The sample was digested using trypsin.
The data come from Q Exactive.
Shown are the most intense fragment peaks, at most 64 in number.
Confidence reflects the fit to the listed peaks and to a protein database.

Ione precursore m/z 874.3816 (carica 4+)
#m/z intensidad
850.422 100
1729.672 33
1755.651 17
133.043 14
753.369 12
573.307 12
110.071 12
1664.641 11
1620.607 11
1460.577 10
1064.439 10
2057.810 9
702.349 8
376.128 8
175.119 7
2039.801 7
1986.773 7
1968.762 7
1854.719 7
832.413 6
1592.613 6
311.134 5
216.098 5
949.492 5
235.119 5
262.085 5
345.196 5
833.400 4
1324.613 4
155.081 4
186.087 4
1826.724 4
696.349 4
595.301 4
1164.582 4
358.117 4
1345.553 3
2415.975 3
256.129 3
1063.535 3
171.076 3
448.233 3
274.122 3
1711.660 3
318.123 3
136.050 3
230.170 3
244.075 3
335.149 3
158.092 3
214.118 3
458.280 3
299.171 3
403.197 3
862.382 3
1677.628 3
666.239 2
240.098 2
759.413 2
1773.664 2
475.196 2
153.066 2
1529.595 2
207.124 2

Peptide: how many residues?
28 residues.

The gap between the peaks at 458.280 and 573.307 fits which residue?
The residue matching the gap of 115.027 is aspartate (D), residue mass 115.027.

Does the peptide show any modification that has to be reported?
Yes; a TMT 6/10/11-plex tag on the N-terminus, carbamidomethylation on C5, carbamidomethylation on C12, oxidation on H13, carbamidomethylation on C18 and carbamidomethylation on C27.

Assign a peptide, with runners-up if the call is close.
(tmt)-DIDEC(cam)SDGSHDC(cam)H(ox)VNAIC(cam)TNVPGTFLC(cam)R
Estimated confidence: 90%

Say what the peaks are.
175.119: y(1)+ | 335.149: y(2)+ | 448.233: y(3)+ | 595.301: y(4)+ | 696.349: y(5)+ | 753.369: y(6)+ | 850.422: y(7)+ | 949.492: y(8)+ | 1063.535: y(9)+ | 1164.582: y(10)+ | 1324.613: y(11)+ | 345.196: b(1)+ | 458.280: b(2)+ | 573.307: b(3)+ | 702.349: b(4)+ | 862.382: b(5)+ | 1064.439: b(7)+ | 1345.553: b(10)+ | 1460.577: b(11)+ | 1620.607: b(12)+ | 1773.664: b(13)+ | 1986.773: b(15)+ | 2057.810: b(16)+ | 158.092: y(1)-NH3+ | 318.123: y(2)-NH3+ | 832.413: y(7)-H2O+ | 833.400: y(7)-NH3+ | 1755.651: b(13)-H2O+ | 1854.719: b(14)-H2O+ | 1968.762: b(15)-H2O+ | 2039.801: b(16)-H2O+ | 1592.613: a(12)+ | 155.081: internal-PG | 186.087: internal-NA | 214.118: internal-VN | 216.098: internal-TN | 244.075: internal-C(cam)T-H2O | 256.129: internal-PGT | 262.085: internal-C(cam)T | 274.122: internal-IC(cam) | 299.171: internal-NAI | 358.117: internal-C(cam)TN-H2O | 376.128: internal-C(cam)TN | 403.197: internal-PGTF | 475.196: internal-C(cam)TNV | 110.071: imm. H | 133.043: imm. C(cam) | 230.170: whole tag